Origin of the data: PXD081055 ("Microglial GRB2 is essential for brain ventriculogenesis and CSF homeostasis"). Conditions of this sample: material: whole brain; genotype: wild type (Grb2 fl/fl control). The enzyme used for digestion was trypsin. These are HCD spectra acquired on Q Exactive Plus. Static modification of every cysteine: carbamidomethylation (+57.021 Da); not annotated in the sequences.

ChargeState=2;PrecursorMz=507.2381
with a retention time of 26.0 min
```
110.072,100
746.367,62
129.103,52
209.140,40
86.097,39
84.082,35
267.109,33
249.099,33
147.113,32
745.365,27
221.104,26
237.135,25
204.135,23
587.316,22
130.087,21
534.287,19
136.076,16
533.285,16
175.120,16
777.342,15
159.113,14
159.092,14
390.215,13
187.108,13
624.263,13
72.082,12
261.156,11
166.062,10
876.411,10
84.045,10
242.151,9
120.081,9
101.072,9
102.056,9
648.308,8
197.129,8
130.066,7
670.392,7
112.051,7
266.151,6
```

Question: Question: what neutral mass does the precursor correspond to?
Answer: 1012.462 Da, where the mass equals 2 times (m/z − 1.00728).

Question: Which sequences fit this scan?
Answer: {"HVEEEWGK": 0.99}

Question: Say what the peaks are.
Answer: 72.082 is imm V, 84.045 is imm E-H2O, 84.082 is imm K-NH3, 102.056 is imm E, 110.072 is imm H, 129.103 is y1-H2O, 130.087 is y1-NH3, 147.113 is y1, 159.092 is imm W, 187.108 is y2-NH3, 204.135 is y2, 209.140 is a2, 237.135 is b2, 390.215 is y3, 624.263 is b5, 777.342 is y6, 876.411 is y7

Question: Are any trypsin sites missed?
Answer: No site was missed.

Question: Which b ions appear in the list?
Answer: b2 and b5.

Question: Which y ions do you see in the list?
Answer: y1, y2, y3, y6 and y7.